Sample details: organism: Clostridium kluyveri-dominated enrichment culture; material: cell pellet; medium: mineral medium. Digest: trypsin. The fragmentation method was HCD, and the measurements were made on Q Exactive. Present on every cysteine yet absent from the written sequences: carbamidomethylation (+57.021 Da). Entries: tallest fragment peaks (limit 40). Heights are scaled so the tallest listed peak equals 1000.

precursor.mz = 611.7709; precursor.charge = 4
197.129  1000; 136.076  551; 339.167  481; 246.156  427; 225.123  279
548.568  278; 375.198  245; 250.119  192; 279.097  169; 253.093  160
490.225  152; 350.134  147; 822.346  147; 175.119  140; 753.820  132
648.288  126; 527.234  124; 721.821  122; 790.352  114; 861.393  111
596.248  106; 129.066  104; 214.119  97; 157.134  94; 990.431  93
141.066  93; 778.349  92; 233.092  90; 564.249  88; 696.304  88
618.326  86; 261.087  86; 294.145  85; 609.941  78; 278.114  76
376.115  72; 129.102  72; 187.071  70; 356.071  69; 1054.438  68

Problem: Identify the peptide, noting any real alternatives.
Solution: (pyro)-QLNYDAIHDTVHEM(ox)CKDEAR [confident]

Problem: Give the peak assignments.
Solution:
197.129 a2
136.076 imm. Y
339.167 b3
246.156 y2
225.123 b2
548.568 y13³⁺
375.198 y3
250.119 int NY-CO
279.097 int YD
253.093 int HD
490.225 y4
350.134 int YDA
822.346 y13²⁺
175.119 y1
753.820 y12²⁺
648.288 y16³⁺
527.234 b9²⁺
721.821 y12-CH4SO²⁺
790.352 y13-CH4SO²⁺
861.393 y7-CH4SO
596.248 y9²⁺
990.431 y8-CH4SO
778.349 y6
564.249 y9-CH4SO²⁺
696.304 y11²⁺
618.326 y5
609.941 y15³⁺
278.114 int NY
187.071 int DA
1054.438 y8

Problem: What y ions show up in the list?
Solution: y1, y2, y3, y4, y5, y6, y8, y9, y11, y12, y13, y15 and y16.

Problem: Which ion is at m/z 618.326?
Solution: m/z 618.326 is labelled y5, which refers to the last 5 residues (KDEAR), charge 1+.

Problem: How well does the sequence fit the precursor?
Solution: Expected m/z 611.7706; deviation +0.5 ppm.